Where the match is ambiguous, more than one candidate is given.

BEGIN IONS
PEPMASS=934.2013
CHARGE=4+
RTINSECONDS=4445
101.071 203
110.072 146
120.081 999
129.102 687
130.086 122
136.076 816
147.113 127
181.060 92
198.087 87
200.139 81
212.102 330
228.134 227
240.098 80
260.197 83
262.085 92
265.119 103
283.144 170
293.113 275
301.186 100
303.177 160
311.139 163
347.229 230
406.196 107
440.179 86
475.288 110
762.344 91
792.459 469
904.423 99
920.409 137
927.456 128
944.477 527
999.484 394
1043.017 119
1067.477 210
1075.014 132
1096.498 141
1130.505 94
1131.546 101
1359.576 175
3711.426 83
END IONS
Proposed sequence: FN[Deamidated]KDQQSAFYEILNM[Oxidation]PNLNEEQRN[Deamidated]GFIQSLK (confidence 45%); alternatively FNKDQQ[Deamidated]SAFYEILNM[Oxidation]PNLNEEQRN[Deamidated]GFIQSLK (confidence 15%); alternatively FNKDQ[Deamidated]QSAFYEILNM[Oxidation]PNLNEEQRN[Deamidated]GFIQSLK (confidence 15%)
The peaks do not settle the modification site.
Precursor neutral mass: 3732.776 Da
Peak assignments for the first candidate: immonium F = 120.081 | immonium Y = 136.076 | y1-H2O = 129.102 | y16++ = 944.477 | y7 = 792.459 | int(PN) = 212.102 | int(YE) = 293.113 | y3 = 347.229 | int(LN) = 228.134 | b9 = 1067.477 | immonium Q = 101.071 | b11 = 1359.576 | int(FY-CO) = 283.144 | int(FY) = 311.139 | b8 = 920.409 | y18++ = 1075.014 | y1 = 147.113 | y1-NH3 = 130.086 | y18-CH4SO++ = 1043.017 | y4 = 475.288 | int(YEI) = 406.196 | int(YE-CO) = 265.119 | y19++ = 1131.546 | int(NM[Oxidation]) = 262.085 | b6 = 762.344 | int(FYE) = 440.179 | y2 = 260.197 | int(LN-CO) = 200.139

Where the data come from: Species: Mus musculus. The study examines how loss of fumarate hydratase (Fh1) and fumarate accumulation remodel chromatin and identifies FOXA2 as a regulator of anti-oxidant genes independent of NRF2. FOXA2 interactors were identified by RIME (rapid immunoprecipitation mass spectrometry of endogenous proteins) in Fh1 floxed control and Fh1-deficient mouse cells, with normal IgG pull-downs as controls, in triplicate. The sample: strain: Fh1fl/fl cell line; material: cells; genotype: wild type (Fh1 floxed); treatment: normal IgG pull-down; time: 48 hours culture; extract: RIME immunoprecipitation, on-bead tryptic digest. The protease used was trypsin. The instrument was Q Exactive HF, and the fragmentation method was HCD.